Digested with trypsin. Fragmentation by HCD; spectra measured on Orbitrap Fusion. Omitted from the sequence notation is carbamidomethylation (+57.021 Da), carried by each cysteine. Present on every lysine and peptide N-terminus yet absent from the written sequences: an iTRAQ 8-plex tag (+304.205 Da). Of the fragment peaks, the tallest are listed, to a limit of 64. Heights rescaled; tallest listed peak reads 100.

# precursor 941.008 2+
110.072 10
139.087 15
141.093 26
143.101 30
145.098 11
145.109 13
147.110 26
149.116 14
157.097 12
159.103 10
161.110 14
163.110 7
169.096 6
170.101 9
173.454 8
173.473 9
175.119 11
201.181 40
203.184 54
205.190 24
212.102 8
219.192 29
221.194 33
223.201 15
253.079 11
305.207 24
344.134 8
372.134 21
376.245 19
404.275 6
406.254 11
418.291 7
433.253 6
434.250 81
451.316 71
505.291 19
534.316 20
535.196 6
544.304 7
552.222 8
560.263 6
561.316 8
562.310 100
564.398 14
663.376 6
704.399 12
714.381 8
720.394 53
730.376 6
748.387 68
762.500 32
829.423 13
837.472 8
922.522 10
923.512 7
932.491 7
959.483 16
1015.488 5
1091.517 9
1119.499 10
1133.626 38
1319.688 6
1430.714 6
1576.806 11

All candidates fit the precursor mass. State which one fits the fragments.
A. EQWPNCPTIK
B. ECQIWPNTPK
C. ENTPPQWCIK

A
Ion matches (b and y): 12 for A, 3 for B and 4 for C.

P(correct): 0.99
Ions assigned:
mz,ion
212.10,internal-PN
372.13,internal-PNC
406.25,a1
434.25,b1
451.32,y1
534.32,a2
544.30,b2-H2O
562.31,b2
564.40,y2
720.39,a3
730.38,b3-H2O
748.39,b3
762.50,y4
922.52,y5
932.49,p-NH3++
959.48,b5
1091.52,a6
1119.50,b6
1133.63,y7
1319.69,y8
1430.71,b9